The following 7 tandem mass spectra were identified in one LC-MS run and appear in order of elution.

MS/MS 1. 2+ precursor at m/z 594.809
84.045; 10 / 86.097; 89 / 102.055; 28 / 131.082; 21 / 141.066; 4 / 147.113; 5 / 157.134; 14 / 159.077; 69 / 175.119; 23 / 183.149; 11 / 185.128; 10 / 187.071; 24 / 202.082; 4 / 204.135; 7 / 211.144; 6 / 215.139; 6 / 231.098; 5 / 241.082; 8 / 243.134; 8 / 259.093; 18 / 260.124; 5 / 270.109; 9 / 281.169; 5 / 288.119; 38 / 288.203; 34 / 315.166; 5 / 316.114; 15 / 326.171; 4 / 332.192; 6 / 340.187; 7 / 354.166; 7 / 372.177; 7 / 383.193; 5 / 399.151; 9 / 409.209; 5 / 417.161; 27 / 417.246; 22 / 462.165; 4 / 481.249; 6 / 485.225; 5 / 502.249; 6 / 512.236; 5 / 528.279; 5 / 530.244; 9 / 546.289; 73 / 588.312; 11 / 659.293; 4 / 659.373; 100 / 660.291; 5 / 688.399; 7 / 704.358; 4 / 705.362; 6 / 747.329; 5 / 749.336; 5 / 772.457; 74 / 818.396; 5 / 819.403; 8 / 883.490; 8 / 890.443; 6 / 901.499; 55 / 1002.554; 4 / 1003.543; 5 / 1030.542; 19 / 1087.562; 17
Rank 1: TGEELLEELR 0.99
Peak assignments: 84.045 -> imm(E-H2O); 86.097 -> imm(L/I); 102.055 -> imm(E); 131.082 -> a2; 141.066 -> b2-H2O; 159.077 -> b2; 175.119 -> y1; 187.071 -> internal GE; 215.139 -> internal EL-CO; 231.098 -> internal EE-CO; 241.082 -> internal EE-H2O; 243.134 -> internal EL; 259.093 -> internal EE; 260.124 -> a3; 270.109 -> b3-H2O; 288.119 -> b3; 288.203 -> y2; 316.114 -> internal GEE; 354.166 -> internal EEL-H2O; 372.177 -> internal EEL; 399.151 -> b4-H2O; 417.161 -> b4; 417.246 -> y3; 502.249 -> a5; 512.236 -> b5-H2O; 528.279 -> y4-H2O; 530.244 -> b5; 546.289 -> y4; 659.373 -> y5; 772.457 -> y6; 883.490 -> y7-H2O; 901.499 -> y7; 1030.542 -> y8; 1087.562 -> y9

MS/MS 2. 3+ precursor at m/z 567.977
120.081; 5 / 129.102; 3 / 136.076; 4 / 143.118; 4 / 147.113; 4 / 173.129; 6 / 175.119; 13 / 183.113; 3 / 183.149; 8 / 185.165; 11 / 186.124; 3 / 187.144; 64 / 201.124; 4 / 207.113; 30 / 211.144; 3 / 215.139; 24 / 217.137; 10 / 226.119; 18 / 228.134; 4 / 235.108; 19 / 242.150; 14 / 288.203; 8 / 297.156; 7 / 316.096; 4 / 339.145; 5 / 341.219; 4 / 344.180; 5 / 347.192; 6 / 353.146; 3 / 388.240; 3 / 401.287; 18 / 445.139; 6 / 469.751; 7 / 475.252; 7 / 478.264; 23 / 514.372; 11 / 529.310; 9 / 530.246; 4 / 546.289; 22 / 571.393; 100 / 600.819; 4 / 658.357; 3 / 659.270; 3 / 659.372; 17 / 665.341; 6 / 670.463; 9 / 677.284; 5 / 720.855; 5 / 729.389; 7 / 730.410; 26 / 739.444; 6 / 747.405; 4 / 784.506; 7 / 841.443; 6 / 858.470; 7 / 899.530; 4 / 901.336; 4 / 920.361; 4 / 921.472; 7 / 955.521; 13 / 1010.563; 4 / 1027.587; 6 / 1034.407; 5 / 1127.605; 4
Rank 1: SFLQVTAPQAIAQAEK 0.99
Peak assignments: 120.081 -> imm(F); 129.102 -> y1-H2O; 147.113 -> y1; 207.113 -> a2; 235.108 -> b2; 297.156 -> internal APQ; 341.219 -> internal LQV; 347.192 -> y3; 469.751 -> y9-NH3++; 475.252 -> y4; 478.264 -> y9++; 546.289 -> y5; 658.357 -> b6-H2O; 659.372 -> y6; 729.389 -> b7-H2O; 730.410 -> y7; 747.405 -> b7; 841.443 -> y8-NH3; 858.470 -> y8; 955.521 -> y9; 1127.605 -> y11
Looks chimeric with: TLEEGM(+15.99)AGDNVGLLLR/3 at m/z 568.63, with 175.119 -> y1; 215.139 -> b2; 288.203 -> y2; 344.180 -> b3; 401.287 -> y3; 514.372 -> y4; 530.246 -> b5; 571.393 -> y5; 670.463 -> y6; 677.284 -> b6; 784.506 -> y7; 899.530 -> y8; 920.361 -> b9; 1027.587 -> y10; 1034.407 -> b10

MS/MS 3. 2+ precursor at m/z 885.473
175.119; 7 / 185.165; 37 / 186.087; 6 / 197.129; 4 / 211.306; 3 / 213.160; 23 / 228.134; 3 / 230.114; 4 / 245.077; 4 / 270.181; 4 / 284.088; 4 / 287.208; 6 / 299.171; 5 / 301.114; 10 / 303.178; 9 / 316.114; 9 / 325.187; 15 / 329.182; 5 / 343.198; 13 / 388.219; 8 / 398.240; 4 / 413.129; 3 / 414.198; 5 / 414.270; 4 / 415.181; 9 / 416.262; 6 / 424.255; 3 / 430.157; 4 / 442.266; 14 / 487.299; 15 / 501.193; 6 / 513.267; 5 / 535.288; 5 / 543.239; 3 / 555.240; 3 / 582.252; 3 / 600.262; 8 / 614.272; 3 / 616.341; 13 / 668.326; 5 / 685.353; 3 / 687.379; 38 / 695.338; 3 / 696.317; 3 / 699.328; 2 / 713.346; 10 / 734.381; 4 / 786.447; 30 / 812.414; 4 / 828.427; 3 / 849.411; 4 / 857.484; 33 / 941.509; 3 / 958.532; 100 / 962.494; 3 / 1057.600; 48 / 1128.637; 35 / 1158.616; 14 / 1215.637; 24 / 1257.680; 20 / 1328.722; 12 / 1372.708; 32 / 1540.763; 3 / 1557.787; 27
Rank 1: VIGQDEAVTAVAEAIQR 0.99
Peak assignments: 175.119 -> y1; 185.165 -> a2; 186.087 -> internal GQ; 213.160 -> b2; 245.077 -> internal DE; 270.181 -> b3; 299.171 -> internal IGQ; 301.114 -> internal GQD; 303.178 -> y2; 316.114 -> internal DEA; 398.240 -> b4; 414.198 -> internal IGQD; 415.181 -> internal DEAV; 416.262 -> y3; 430.157 -> internal GQDE; 487.299 -> y4; 513.267 -> b5; 616.341 -> y5; 685.353 -> a7; 687.379 -> y6; 695.338 -> b7-H2O; 696.317 -> b7-NH3; 713.346 -> b7; 786.447 -> y7; 812.414 -> b8; 857.484 -> y8; 941.509 -> y9-NH3; 958.532 -> y9; 1057.600 -> y10; 1128.637 -> y11; 1257.680 -> y12; 1372.708 -> y13; 1540.763 -> y15-NH3; 1557.787 -> y15
Looks chimeric with: ITQVIGPVIDAQFPSGK/2 at m/z 885.49, with 343.198 -> b3; 388.219 -> y4; 442.266 -> b4; 535.288 -> y5; 734.381 -> y7; 849.411 -> y8; 962.494 -> y9; 1158.616 -> y11; 1215.637 -> y12; 1328.722 -> y13

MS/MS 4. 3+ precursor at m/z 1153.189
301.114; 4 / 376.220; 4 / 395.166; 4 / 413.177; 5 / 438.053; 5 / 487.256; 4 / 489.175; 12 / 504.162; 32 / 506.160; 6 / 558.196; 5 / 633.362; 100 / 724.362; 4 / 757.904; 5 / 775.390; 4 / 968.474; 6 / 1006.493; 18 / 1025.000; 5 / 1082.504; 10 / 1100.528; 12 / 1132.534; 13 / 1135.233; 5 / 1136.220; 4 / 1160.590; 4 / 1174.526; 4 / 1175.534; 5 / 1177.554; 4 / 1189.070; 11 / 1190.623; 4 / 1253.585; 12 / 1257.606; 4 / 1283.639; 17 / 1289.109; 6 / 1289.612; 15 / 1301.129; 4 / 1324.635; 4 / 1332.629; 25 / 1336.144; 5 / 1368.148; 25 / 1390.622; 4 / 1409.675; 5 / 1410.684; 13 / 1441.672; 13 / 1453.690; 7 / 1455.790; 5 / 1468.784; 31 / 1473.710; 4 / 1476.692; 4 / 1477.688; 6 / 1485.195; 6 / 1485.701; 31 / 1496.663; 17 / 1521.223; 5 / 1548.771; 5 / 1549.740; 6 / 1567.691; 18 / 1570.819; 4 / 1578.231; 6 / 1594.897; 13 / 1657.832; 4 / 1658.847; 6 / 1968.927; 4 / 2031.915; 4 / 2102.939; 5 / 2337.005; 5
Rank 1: DGMGGASFASAELTDQSM(+15.99)DDRPAVQVGDPFLEK 0.90
Peak assignments: 487.256 -> internal PFLE; 489.175 -> b6; 558.196 -> b7-H2O; 633.362 -> y5; 1100.528 -> y20-CH4SO++; 1132.534 -> y20++; 1189.070 -> y21++; 1253.585 -> y22++; 1289.109 -> y23++; 1289.612 -> y23++ iso1; 1332.629 -> y24++; 1336.144 -> y25-CH4SO++; 1368.148 -> y25++; 1409.675 -> y26-CH4SO++; 1441.672 -> y26++; 1455.790 -> y13; 1476.692 -> y27-NH3++; 1485.195 -> y27++; 1570.819 -> y14

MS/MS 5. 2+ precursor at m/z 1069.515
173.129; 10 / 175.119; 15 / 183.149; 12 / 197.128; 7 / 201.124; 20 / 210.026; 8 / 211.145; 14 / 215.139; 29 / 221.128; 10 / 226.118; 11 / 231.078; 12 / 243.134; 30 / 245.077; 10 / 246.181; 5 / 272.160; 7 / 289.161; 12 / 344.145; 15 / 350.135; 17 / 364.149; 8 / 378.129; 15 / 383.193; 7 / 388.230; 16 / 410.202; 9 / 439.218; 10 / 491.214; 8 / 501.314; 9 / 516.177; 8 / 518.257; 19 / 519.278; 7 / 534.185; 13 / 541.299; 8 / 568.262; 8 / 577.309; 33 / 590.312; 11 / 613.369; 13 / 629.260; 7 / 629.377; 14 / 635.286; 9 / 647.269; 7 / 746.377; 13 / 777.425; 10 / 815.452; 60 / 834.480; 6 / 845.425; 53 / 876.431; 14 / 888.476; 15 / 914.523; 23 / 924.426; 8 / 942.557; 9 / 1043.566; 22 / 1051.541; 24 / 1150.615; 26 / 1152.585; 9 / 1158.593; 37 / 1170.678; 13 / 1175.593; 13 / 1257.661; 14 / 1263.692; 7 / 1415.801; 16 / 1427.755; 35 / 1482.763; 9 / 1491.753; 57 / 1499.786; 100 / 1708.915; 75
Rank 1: TDMDALPIEEM(+15.99)VSLPFASR 0.90
Peak assignments: 175.119 -> y1; 516.177 -> b5-H2O; 534.185 -> b5; 577.309 -> y5; 629.260 -> b6-H2O; 647.269 -> b6; 746.377 -> y13++; 777.425 -> y7; 1427.755 -> y13-CH4SO; 1491.753 -> y13

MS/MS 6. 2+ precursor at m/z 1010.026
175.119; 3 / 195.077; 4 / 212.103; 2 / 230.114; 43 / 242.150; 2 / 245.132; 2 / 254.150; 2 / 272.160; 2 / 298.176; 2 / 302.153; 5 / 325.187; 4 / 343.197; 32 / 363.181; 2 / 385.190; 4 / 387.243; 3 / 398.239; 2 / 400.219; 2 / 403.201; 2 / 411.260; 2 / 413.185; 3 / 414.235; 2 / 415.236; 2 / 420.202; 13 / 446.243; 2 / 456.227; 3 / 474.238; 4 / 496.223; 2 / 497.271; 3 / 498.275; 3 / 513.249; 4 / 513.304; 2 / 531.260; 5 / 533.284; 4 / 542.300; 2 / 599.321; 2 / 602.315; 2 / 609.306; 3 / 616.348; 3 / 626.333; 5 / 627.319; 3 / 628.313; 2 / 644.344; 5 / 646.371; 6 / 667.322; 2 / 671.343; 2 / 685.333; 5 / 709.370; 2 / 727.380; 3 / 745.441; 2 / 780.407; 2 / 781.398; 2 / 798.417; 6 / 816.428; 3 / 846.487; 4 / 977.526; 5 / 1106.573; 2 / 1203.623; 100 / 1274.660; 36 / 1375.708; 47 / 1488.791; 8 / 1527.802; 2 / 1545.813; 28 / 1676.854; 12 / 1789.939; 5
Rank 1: TQLMGLTAPEMTVLIGGMR 0.99
Peak assignments: 175.119 -> y1; 212.103 -> b2-H2O; 230.114 -> b2; 242.150 -> internal QL; 245.132 -> internal LM; 254.150 -> internal GLT-H2O; 272.160 -> internal GLT; 302.153 -> internal LMG; 325.187 -> b3-H2O; 343.197 -> b3; 363.181 -> y3; 403.201 -> internal MGLT; 415.236 -> internal LMGL; 420.202 -> y4; 446.243 -> a4; 456.227 -> b4-H2O; 474.238 -> b4; 513.249 -> b5-H2O; 531.260 -> b5; 533.284 -> y5; 602.315 -> y11++; 616.348 -> a6; 626.333 -> b6-H2O; 627.319 -> b6-NH3; 644.344 -> b6; 646.371 -> y6; 671.343 -> internal PEMTVL; 727.380 -> b7-H2O; 745.441 -> y7; 798.417 -> b8-H2O; 816.428 -> b8; 846.487 -> y8; 977.526 -> y9; 1106.573 -> y10; 1203.623 -> y11; 1274.660 -> y12; 1375.708 -> y13; 1488.791 -> y14; 1527.802 -> y15-H2O; 1545.813 -> y15; 1676.854 -> y16; 1789.939 -> y17

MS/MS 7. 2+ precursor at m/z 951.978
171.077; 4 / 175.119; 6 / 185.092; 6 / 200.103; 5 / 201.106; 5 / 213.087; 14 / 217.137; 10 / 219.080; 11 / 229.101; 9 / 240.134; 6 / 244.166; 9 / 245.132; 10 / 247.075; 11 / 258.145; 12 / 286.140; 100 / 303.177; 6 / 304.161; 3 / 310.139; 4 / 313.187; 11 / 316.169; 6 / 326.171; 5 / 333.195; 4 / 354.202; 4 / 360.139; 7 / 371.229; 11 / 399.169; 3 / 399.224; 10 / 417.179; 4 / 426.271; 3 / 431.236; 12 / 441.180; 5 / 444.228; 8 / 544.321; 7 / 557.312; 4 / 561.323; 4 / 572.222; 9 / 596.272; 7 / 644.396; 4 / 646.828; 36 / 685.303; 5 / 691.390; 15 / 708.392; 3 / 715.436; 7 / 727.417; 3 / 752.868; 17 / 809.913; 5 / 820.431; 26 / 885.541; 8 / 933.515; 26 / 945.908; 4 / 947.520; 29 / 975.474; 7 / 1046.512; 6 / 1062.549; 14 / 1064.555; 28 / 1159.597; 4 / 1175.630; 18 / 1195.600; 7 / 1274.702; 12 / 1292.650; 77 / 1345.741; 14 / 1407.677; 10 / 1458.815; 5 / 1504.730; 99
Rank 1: GDLLPDPMMIEFIQQR 0.99
Peak assignments: 175.119 -> y1; 185.092 -> internal PD-CO; 201.106 -> internal PM-CO; 213.087 -> internal PD; 229.101 -> internal PM; 258.145 -> a3; 286.140 -> b3; 303.177 -> y2; 310.139 -> internal PDP; 326.171 -> internal LPD; 360.139 -> internal PMM; 371.229 -> a4; 399.224 -> b4; 431.236 -> y3; 441.180 -> internal PDPM; 544.321 -> y4; 572.222 -> internal PDPMM; 646.828 -> y10++; 685.303 -> internal PDPMMI; 691.390 -> y5; 752.868 -> y12++; 820.431 -> y6; 933.515 -> y7; 1064.555 -> y8; 1195.600 -> y9; 1292.650 -> y10; 1407.677 -> y11; 1504.730 -> y12
Looks chimeric with: MLAQLAVLDPAAFSEVVK/2 at m/z 951.52, with 245.132 -> b2; 316.169 -> b3; 444.228 -> b4; 557.312 -> b5; 561.323 -> y5; 708.392 -> y6; 727.417 -> b7; 947.520 -> y9; 1062.549 -> y10; 1175.630 -> y11; 1274.702 -> y12; 1345.741 -> y13; 1458.815 -> y14

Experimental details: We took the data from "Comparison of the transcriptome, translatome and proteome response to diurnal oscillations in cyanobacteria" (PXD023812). Species sampled: Synechocystis sp. PCC 6803 substr. GT-I. The peptides come from proteins digested with trypsin. Run on Q Exactive HF, fragmented with HCD.